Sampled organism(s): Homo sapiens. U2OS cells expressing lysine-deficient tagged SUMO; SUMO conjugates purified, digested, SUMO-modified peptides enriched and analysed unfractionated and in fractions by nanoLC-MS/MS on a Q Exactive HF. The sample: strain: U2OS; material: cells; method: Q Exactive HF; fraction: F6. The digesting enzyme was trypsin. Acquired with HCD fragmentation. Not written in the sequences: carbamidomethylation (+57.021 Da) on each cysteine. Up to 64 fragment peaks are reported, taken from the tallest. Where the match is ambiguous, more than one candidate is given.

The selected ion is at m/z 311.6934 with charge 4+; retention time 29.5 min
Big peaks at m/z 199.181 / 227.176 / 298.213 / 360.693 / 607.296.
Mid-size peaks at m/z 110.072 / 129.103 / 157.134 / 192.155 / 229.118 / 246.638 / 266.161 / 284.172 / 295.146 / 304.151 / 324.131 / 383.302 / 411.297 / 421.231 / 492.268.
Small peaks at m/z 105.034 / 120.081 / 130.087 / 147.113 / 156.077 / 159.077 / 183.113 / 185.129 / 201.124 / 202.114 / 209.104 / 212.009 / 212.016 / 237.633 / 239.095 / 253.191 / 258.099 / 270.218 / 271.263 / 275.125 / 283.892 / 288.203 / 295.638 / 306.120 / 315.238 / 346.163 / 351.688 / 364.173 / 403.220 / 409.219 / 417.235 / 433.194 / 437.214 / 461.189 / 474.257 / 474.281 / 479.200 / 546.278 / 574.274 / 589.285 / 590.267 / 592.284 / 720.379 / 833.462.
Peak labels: y1 147.113 | y2 284.172 | y3 421.231 | y4 492.268 | y4(2+) 246.638 | y5 607.296 | y5(2+) 304.151 | y6 720.379 | y6(2+) 360.693 | y7 833.462 | y7(2+) 417.235 | b2 227.176 | b3 298.213 | b4 411.297 | y1-H2O 129.103 | y1-NH3 130.087 | y2-H2O 266.161 | y3-H2O 403.220 | y4-H2O 474.257 | y5-H2O 589.285 | y5-NH3 590.267 | y5-H2O(2+) 295.146 | y5-NH3(2+) 295.638 | y6-H2O(2+) 351.688 | a2 199.181 | a3 270.218 | a4 383.302 | int(IA-CO) 157.134 | int(IA) 185.129 | int(LD-CO) 201.124 | int(AH) 209.104 | int(LD) 229.118 | int(HH) 275.125 | int(DAH) 324.131 | int(AHH) 346.163 | int(LDAH) 437.214 | int(DAHH) 461.189 | H immonium 110.072
Proposed sequence: IIAILLDAHHK
Estimated probability: 99%
Alternative assignments: none found
Calculated monoisotopic mass: 1242.7448 Da
Precursor error: -0.3 ppm
Source protein: Vitamin D3 receptor (VDR, P11473)
Organism: Homo sapiens
Measured neutral mass: 1242.744 Da
Order not shown by the fragments: none